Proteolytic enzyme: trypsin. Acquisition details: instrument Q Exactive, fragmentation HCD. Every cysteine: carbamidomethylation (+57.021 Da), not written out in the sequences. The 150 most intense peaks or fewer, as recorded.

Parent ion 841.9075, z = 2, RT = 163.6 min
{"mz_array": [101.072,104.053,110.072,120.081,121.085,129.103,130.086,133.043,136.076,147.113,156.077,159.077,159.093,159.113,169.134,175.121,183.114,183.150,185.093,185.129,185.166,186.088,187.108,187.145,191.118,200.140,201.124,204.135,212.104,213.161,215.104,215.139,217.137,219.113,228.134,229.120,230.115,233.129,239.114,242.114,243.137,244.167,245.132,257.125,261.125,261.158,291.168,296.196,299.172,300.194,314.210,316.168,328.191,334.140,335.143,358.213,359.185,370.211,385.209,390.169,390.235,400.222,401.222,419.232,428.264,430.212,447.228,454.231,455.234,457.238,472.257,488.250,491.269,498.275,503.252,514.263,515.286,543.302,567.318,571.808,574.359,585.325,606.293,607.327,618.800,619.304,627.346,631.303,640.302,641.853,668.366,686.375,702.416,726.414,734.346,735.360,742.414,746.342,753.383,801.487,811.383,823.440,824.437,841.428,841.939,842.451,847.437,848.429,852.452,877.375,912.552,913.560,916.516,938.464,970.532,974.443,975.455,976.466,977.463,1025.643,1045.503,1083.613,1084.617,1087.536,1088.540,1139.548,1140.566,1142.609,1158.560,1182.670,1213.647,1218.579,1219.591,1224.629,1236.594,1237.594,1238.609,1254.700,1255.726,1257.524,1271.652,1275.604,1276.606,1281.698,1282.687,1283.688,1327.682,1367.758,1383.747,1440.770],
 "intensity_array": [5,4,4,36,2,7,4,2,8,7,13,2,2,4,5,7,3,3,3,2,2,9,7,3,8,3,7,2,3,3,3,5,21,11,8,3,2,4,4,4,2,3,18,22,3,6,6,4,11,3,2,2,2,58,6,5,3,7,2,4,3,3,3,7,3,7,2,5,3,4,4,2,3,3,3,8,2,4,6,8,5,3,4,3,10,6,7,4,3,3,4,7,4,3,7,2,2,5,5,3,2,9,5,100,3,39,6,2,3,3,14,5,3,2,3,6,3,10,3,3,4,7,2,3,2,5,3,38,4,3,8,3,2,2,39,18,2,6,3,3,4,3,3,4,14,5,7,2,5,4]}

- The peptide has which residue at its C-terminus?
  Lysine (K).

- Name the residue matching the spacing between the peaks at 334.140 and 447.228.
  Delta = 113.088; match: leucine or isoleucine (L/I) (residue mass 113.084).

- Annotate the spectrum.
  101.07 immonium Q | 104.05 immonium M | 120.08 immonium F | 121.09 immonium F 13C | 129.10 y1-H2O | 130.09 y1-NH3 | 136.08 immonium Y | 147.11 y1 | 191.12 a2 | 219.11 b2 | 261.16 y2 | 334.14 b3 | 335.14 b3 13C | 390.17 int(PYE) | 419.23 a4 | 447.23 b4 | 491.27 y4 | 503.25 int(LPYE) | 606.29 y5 | 618.80 y10++ | 619.30 y10++ 13C | 734.35 y6 | 746.34 int(PYELQD) | 847.44 y7 | 1139.55 y9 | 1218.58 y10-H2O | 1219.59 y10-H2O 13C | 1236.59 y10 | 1237.59 y10 13C

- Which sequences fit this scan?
    FADLPYELQDMVNK [0.99]
Further peaks fit a co-eluting peptide: MIAGQVLDINLAAEPK (2+, m/z 841.96): 244.17 y2 | 245.13 b2 | 316.17 b3 | 515.29 y5 | 742.41 y7 | 1083.61 y10 | 1182.67 y11 | 1367.76 y13